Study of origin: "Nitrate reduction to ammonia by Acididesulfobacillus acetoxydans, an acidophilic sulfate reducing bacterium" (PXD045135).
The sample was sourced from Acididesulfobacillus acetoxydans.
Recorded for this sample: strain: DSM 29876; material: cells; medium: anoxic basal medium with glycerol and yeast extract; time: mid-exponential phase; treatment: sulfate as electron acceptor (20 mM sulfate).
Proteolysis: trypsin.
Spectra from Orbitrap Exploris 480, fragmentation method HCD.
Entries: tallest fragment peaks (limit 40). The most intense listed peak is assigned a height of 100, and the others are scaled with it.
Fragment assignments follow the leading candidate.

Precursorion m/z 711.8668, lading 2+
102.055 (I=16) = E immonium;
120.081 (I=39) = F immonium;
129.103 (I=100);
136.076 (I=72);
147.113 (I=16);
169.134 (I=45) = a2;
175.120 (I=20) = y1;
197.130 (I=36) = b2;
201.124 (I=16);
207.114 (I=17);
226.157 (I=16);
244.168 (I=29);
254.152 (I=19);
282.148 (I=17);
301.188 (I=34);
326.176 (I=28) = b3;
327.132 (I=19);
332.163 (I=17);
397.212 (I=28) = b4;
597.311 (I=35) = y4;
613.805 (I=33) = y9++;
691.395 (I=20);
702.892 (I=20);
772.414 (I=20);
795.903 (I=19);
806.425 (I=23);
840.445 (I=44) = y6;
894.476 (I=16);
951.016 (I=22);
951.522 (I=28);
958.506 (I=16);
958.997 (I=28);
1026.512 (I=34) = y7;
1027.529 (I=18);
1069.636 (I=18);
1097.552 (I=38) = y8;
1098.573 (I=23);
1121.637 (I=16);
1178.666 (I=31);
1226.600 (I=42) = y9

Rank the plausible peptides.
1. PVEAWKDFQFR, 99%

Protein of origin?
Flagellar Assembly Protein A N-terminal region domain-containing protein (DEACI_0234, A0A8S0WHV0), residues 310 to 320.